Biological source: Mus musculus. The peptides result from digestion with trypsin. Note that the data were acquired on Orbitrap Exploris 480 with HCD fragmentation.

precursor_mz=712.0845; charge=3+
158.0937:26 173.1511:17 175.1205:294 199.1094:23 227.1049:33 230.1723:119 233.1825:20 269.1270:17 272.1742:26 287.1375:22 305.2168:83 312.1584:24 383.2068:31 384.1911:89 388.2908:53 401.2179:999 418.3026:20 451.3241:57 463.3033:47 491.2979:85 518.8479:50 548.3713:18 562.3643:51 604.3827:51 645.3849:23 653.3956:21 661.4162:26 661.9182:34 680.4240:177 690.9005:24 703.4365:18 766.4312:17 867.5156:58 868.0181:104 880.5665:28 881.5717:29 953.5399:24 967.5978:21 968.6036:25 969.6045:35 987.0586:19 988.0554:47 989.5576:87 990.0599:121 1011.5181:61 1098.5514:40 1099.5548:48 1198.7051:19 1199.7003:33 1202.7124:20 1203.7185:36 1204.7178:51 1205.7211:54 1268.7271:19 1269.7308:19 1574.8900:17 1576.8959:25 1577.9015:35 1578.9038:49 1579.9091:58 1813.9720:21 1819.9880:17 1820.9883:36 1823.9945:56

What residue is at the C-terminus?
That is arginine (R).

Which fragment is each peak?
158.0937 y1-NH3 | 175.1205 y1 | 199.1094 internal PT | 227.1049 internal PE | 287.1375 y2-NH3 | 305.2168 intact tag | 312.1584 internal PVD | 383.2068 y3-H2O | 384.1911 y3-NH3 | 401.2179 y3 | 463.3033 a1 | 491.2979 b1 | 518.8479 b3²⁺ | 562.3643 b4²⁺ | 604.3827 b2 | 661.4162 b6²⁺ | 661.9182 b6²⁺ M+1 | 867.5156 b10²⁺ | 868.0181 b10²⁺ M+1 | 1011.5181 y9 | 1098.5514 y10 | 1099.5548 y10 M+1

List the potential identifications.
1) (+304.21)-WLK(+304.21)SPTTPVDPER [0.99]

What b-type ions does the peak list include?
b1, b2, b3, b4, b6 and b10.

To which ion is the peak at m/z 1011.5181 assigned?
m/z 1011.5181 is assigned as y9, that is, the last 9 residues (PTTPVDPER), charge 1+.